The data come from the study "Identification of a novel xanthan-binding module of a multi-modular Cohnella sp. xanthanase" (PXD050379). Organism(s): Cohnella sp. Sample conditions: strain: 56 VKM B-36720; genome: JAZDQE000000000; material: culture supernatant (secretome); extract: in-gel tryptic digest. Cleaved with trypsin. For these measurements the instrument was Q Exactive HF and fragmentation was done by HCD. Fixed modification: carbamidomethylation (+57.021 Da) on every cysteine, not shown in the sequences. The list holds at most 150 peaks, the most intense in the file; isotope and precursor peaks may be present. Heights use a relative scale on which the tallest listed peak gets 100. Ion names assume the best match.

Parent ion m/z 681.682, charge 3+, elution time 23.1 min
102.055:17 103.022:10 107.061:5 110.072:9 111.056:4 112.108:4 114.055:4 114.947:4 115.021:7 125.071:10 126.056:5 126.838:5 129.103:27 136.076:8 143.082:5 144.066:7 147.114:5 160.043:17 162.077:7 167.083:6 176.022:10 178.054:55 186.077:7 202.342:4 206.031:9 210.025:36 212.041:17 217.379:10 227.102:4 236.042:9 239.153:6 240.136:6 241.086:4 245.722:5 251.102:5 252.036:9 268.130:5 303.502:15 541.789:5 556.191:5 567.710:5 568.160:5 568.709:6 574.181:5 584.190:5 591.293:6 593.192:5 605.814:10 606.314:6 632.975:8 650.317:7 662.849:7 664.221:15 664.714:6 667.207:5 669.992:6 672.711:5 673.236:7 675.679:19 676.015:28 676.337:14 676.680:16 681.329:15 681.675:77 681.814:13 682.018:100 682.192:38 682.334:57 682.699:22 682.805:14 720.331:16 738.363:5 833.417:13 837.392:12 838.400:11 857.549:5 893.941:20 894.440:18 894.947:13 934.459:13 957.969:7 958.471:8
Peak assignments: precursor-NH3+++ = 676.015, y_17++ = 893.941, precursor-H2O+++ = 675.679, y_17++ iso1 = 894.440, imm. E = 102.055, y_7 = 720.331, y_8 = 833.417, y_17++ iso2 = 894.947, y_9 = 934.459, y_16++ = 837.392, b_11++ = 605.814, imm. H = 110.072, y_18++ iso1 = 958.471, y_18++ = 957.969, b_2-NH3 = 240.136, y_6 = 591.293, b_2-H2O = 239.153, b_11++ iso1 = 606.314
Top hit: KQLAQSSQTHTIESGNASR (prob. 0.90)
Observed mass: 2042.024 Da | Order not fixed by the main ion series: A4-H10, S14-R19